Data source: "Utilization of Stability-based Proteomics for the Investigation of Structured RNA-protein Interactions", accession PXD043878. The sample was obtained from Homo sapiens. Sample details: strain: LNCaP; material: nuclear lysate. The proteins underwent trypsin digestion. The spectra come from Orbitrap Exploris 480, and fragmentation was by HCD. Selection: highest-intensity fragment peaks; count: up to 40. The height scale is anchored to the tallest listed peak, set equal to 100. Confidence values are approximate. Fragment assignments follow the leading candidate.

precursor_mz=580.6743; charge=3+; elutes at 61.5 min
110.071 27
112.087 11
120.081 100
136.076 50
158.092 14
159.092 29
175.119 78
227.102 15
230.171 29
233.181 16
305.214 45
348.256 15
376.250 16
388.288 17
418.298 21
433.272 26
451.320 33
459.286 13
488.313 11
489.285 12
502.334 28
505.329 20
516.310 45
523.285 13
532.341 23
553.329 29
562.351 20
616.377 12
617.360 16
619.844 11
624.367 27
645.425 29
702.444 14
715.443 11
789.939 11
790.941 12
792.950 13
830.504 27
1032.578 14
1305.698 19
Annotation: 175.119 is y1, 502.334 is y4, 617.360 is y5, 418.298 is b1, 505.329 is b2, 619.844 is b7++, 158.092 is y1-NH3, 1032.578 is y8-NH3, 1305.698 is y10-NH3, 553.329 is b6-H2O++, 112.087 is imm. R-NH3, 136.076 is imm. Y, 159.092 is imm. W, 305.214 is cleaved tag
Suggested sequence: [TMTpro]-ISWYLRDIITR
Chance of being right: 0.99
Chemical formula: C75[13C]7H131N19[15N]2O20; Theoretical neutral mass: 1739.0055 Da; Precursor error: -2.5 ppm; Share of listed intensity explained: 40%; Backbone bonds with an ion: 5 of 10; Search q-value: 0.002; Precursor neutral mass: 1739.001 Da